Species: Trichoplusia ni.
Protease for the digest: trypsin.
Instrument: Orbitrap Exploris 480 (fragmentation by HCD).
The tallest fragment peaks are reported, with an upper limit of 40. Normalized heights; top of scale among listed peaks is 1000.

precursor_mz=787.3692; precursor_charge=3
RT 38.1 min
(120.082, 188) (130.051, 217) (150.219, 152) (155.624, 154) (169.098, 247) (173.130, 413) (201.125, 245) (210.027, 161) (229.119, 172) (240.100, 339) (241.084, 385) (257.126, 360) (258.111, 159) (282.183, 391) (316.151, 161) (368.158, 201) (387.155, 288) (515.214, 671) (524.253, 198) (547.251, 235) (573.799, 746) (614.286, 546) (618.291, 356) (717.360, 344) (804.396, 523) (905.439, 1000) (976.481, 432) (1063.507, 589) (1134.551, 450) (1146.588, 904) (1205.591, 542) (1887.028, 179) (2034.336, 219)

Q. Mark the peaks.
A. y_4 (547.251), y_5 +A (618.291), y_6 +V (717.360), y_7 +S (804.396), y_8 +T (905.439), y_9 +A (976.481), y_10 +S (1063.507), y_11 +A (1134.551), y_12 +A (1205.591), b_1 +(ac)-S (130.051), b_3 +EQ (387.155), b_4 +Q (515.214), b_5 +V (614.286), b_2-H2O (241.084), int AP (169.098), int EQ-H2O (240.100), int QQ (257.126), int EQ (258.111)

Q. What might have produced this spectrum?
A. (ac)-SEQQVGSAPASAAASATSVADEQR, probability 98%